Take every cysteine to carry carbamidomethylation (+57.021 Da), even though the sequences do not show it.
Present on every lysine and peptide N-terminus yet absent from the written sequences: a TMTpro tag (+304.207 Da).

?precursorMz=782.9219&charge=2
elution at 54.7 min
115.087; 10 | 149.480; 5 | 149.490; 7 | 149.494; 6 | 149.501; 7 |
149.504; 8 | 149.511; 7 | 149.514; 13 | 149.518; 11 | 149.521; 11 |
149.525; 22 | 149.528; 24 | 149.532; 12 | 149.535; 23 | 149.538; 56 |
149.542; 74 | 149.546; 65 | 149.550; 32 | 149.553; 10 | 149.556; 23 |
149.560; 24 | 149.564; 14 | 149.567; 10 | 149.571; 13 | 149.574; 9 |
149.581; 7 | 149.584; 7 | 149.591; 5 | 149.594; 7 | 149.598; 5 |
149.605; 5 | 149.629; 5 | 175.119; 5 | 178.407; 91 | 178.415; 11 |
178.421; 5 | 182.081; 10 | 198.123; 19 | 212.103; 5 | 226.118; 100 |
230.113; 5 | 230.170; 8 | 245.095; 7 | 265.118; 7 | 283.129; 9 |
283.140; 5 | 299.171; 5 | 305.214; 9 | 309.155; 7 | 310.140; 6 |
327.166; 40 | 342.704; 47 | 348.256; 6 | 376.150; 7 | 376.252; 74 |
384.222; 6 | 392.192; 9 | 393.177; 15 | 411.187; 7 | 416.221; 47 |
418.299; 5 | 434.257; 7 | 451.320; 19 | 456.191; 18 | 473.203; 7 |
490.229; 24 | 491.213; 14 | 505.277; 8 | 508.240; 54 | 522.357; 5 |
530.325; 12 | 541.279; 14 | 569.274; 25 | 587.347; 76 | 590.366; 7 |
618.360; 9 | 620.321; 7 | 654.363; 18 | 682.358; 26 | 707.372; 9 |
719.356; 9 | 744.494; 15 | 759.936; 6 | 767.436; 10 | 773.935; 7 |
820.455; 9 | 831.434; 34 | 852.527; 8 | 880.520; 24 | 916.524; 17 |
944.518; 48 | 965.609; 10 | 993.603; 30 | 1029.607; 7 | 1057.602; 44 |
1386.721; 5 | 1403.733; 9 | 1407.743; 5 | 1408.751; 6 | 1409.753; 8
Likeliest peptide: APGGPM[+15.9949]LLPQTY
Estimated confidence: very high
Alternative assignments: none
Modifications: oxidation on M6
Elemental formula: C65[13C]7H114N14[15N]2O20S
Mass error: +0.1 ppm
Share of listed intensity explained: 35%
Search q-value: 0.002
Source protein: Spliceosome associated factor 3, U4/U6 recycling protein (SART3, Q15020)
Protein positions: 892-903
Precursor neutral mass: 1563.829 Da
Ions assigned: 182.081 [y1]; 212.103 [internal PGG]; 265.118 [y2-H2O]; 283.129 [y2]; 305.214 [whole tag]; 309.155 [internal PGGP]; 327.166 [internal PQT]; 348.256 [a1]; 376.252 [b1]; 393.177 [y3-H2O]; 411.187 [y3]; 456.191 [internal PGGPM[+15.9949]]; 490.229 [y4-H2O]; 491.213 [y4-NH3]; 508.240 [y4]; 530.325 [b3]; 569.274 [internal PGGPM[+15.9949]L]; 587.347 [b4]; 767.436 [b6-CH4SO]; 831.434 [b6]; 880.520 [b7-CH4SO]; 916.524 [a7]; 944.518 [b7]; 993.603 [b8-CH4SO]; 1029.607 [a8]; 1057.602 [b8]

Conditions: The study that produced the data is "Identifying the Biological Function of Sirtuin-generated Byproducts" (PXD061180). Derived from Homo sapiens. Experimental condition: strain: HCT116; material: cell lysate; extract: soluble fraction after 48-58 °C heat gradient; multiplexed treatments: water control, O-acetyl-ADP-ribose, ADP-ribose, nicotinamide, NAD, AMP (1 mM each). Protein digestion was performed with trypsin. Mass spectrometer: Orbitrap Fusion Lumos. Fragmentation method: HCD.